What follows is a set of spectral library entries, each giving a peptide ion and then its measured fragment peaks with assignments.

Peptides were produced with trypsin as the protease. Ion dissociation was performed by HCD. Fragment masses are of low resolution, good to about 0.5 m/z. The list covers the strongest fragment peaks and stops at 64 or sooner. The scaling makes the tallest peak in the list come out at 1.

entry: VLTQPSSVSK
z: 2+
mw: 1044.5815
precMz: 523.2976
MZ: [101.2,119.1,129.1,130.1,136.1,147.1,157.1,159.1,160.0,175.1,176.0,178.0,179.0,185.2,186.0,187.1,195.1,204.1,210.0,211.0,212.0,213.1,214.1,215.2,216.1,229.1,230.0,234.1,254.1,255.1,272.0,278.1,296.1,310.0,313.2,314.2,325.1,333.1,343.1,353.1,357.7,367.1,371.1,378.2,420.1,424.2,429.9,440.0,464.1,480.2,481.2,489.1,506.1,507.3,586.3,604.3,605.2,714.3,715.2,732.3,815.3,833.4,834.3,946.5]
RelativeIntensity: [0.027,0.112,0.124,0.045,0.050,0.046,0.028,0.027,0.036,0.080,0.026,0.218,0.028,0.506,0.053,0.032,0.093,0.042,0.178,0.059,0.085,0.255,0.027,0.032,0.029,0.050,0.115,0.118,0.077,0.041,0.070,0.039,0.033,0.043,0.035,0.042,0.047,0.042,0.092,0.115,0.064,0.055,0.073,0.031,0.097,0.045,0.036,0.027,0.029,0.046,0.027,0.027,0.049,0.076,0.086,1.000,0.172,0.055,0.143,0.037,0.032,0.280,0.087,0.042]
ion: [null,null,"y1-H2O",null,null,"y1",null,null,null,null,null,null,null,"a2",null,null,"b2-H2O",null,null,null,null,"b2",null,null,null,null,null,"y2","y5^2+",null,null,null,"b3-H2O",null,null,"b3",null,"y3",null,null,null,null,null,null,"y4","b4-H2O",null,null,null,null,null,null,null,"y5","y6-H2O","y6","y6 iso1","y7-H2O",null,"y7",null,"y8","y8 iso1","y9"]
Reliability: 0.99